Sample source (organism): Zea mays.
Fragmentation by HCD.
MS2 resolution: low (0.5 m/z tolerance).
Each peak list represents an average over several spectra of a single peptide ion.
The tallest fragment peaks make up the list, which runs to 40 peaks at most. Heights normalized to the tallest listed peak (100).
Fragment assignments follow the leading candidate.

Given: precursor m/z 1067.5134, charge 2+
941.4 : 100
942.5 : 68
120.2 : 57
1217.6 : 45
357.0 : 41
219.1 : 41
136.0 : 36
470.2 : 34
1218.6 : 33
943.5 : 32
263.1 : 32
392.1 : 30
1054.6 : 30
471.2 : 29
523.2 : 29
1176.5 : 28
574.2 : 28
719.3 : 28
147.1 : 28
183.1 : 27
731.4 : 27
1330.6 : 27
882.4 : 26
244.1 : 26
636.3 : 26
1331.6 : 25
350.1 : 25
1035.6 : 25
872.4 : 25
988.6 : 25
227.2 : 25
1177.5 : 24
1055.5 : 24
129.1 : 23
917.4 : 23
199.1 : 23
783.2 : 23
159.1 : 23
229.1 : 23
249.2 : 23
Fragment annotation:
- 147.1: y1 +K
- 523.2: y5
- 636.3: y6 +I
- 783.2: y7 +M(+15.99)
- 882.4: y8 +V
- 129.1: y1-H2O
- 1035.6: y10-NH3
- 1054.6: a10
- 120.2: F immonium
- 136.0: Y immonium
Top candidate: IFGEYGNITSAVVM(+15.99)IGM(+15.99)DGK
Posterior probability: 0.90
Also possible: none close
Modifications: oxidation on M14 and oxidation on M17; Theoretical neutral mass: 2133.0122 Da; Explained intensity: 24%; Order taken from the database: I1-V12, G16-G19